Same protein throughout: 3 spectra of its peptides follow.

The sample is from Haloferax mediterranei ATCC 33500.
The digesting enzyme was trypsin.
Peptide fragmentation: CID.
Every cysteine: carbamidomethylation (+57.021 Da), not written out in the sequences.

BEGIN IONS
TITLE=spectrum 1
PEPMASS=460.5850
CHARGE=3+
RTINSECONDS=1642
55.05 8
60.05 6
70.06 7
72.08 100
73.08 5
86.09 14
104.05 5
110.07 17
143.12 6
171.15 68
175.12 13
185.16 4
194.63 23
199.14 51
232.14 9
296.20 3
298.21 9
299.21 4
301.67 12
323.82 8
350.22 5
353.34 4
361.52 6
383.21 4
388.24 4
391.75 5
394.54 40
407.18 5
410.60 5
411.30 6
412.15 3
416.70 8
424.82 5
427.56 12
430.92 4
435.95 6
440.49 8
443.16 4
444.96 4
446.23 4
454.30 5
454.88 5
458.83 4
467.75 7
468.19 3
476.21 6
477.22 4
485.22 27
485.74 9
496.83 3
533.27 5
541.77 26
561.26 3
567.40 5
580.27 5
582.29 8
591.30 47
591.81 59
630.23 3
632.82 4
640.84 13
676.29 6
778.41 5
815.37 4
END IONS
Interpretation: VVVIHDDVN(deam)GRR 98%
Fragment matches: imm(V) 72.08; imm(V) iso1 73.08; imm(L/I) 86.09; imm(H) 110.07; a2+ 171.15; y1+ 175.12; y3++ 194.63; b2+ 199.14; b3+ 298.21; y5++ 301.67; y3+ 388.24; b4+ 411.30; y7++ 416.70; y11+++ 427.56; y8++ 485.22; y9++ 541.77; y10-H2O++ 582.29; y10++ 591.30; y11++ 640.84; b7+ 778.41; y7-NH3+ 815.37

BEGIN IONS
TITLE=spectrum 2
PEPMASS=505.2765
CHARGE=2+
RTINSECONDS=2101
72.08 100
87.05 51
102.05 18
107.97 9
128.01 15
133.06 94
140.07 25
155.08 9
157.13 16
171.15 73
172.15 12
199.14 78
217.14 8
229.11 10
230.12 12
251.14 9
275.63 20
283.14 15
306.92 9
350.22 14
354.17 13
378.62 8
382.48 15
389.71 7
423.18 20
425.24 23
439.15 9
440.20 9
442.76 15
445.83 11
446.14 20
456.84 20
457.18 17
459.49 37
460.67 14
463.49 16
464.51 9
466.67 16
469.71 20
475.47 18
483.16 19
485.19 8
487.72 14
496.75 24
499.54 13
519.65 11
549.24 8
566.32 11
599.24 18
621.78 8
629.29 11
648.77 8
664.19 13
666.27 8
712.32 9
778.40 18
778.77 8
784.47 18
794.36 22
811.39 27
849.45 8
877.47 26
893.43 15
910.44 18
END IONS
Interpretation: VVVIHDDVN 90%
Fragment matches: imm(V) 72.08; imm(N) 87.05; y1+ 133.06; a2+ 171.15; b2+ 199.14; internal-VIH 350.22; b7++ 389.71; precursor-NH3++ 496.75; y5+ 599.24; y6+ 712.32; b7+ 778.40; y7-NH3+ 794.36; y7+ 811.39; b8+ 877.47; y8-NH3+ 893.43

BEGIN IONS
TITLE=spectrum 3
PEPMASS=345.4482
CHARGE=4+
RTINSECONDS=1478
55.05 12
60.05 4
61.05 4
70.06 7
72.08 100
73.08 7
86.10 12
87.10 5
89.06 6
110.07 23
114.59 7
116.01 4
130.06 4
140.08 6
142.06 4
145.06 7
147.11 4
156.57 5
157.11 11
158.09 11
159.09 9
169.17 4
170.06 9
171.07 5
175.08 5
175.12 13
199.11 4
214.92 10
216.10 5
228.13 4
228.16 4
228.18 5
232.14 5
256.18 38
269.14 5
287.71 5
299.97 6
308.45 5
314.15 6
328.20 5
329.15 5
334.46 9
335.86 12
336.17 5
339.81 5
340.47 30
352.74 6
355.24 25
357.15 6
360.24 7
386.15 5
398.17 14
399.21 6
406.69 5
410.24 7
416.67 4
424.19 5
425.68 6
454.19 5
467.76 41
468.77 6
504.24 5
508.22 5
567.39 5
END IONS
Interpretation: RVVVIHDDVNGR 90%
Fragment matches: imm(V) 72.08; imm(V) iso1 73.08; imm(L/I) 86.10; imm(H) 110.07; y1-H2O+ 157.11; y1-NH3+ 158.09; y1+ 175.12; a2+ 228.18; y2+ 232.14; b2+ 256.18; y3-NH3+ 329.15; b6++ 352.74; b3+ 355.24; y7-NH3++ 398.17; y7++ 406.69; b7++ 410.24; b8++ 467.76; y9-NH3++ 504.24; b5+ 567.39

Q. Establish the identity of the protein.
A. Lipoprotein (HFX_0491, I3R1W2).

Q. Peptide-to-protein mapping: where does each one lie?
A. RVVVIHDDVNGR (143-154), VVVIHDDVN (144-152), VVVIHDDVNGRR (144-155).

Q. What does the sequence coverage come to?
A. 13 of 164 residues (8%).